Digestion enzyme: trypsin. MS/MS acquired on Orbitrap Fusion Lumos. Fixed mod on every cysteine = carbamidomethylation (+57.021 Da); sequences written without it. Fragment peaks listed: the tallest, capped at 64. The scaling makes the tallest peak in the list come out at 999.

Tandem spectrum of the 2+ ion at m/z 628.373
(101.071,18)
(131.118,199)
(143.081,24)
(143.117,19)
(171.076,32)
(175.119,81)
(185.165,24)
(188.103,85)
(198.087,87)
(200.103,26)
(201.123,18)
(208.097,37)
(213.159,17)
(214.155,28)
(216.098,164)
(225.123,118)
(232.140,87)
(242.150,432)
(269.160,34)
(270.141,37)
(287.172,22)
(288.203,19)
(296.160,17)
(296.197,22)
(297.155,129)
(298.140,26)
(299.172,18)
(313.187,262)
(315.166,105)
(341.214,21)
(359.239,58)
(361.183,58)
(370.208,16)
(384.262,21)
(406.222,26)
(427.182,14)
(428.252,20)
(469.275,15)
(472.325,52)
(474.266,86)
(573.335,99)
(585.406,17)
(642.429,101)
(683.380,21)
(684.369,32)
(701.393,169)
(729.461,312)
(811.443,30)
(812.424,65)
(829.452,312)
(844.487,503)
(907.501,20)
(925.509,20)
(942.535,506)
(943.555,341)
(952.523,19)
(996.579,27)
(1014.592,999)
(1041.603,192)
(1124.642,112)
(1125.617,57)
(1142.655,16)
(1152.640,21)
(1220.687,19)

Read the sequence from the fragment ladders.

Precursor m/z 628.373 at 2+ works out to 1254.731 Da neutral mass.

y series | from C-terminus | start H2O + H+ (19.018):
y1 175.119: +156.101 = R
y2 288.203: +113.084 = L/I
y3 359.239: +71.036 = A
y4 472.325: +113.086 = L/I
y5 585.406: +113.081 = L/I
y6 642.429: +57.023 = G
y7 729.461: +87.032 = S
y8 844.487: +115.026 = D
y9 943.555: +99.068 = V
y10 1014.592: +71.037 = A
y11 1142.655: +128.063 = Q
Last y -> MH+ (whole peptide): 113.08 = L/I

b ladder (N-terminus first), start = proton (1.007):
b2 242.150: +241.143 = maybe L/I + Q; order not shown
b3 313.187: +71.037 = A

The match is LQAVDSGLIALR (calculated mass 1254.730 Da). Note that the steps do not separate L from I.

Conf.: 99%
Ions assigned: 175.119 is y1 | 288.203 is y2 | 359.239 is y3 | 472.325 is y4 | 585.406 is y5 | 642.429 is y6 | 729.461 is y7 | 844.487 is y8 | 943.555 is y9 | 1014.592 is y10 | 1142.655 is y11 | 242.150 is b2 | 313.187 is b3 | 996.579 is y10-H2O | 1124.642 is y11-H2O | 1125.617 is y11-NH3 | 225.123 is b2-NH3 | 296.160 is b3-NH3 | 214.155 is a2 | 200.103 is internal QA | 299.172 is internal QAV | 101.071 is imm. Q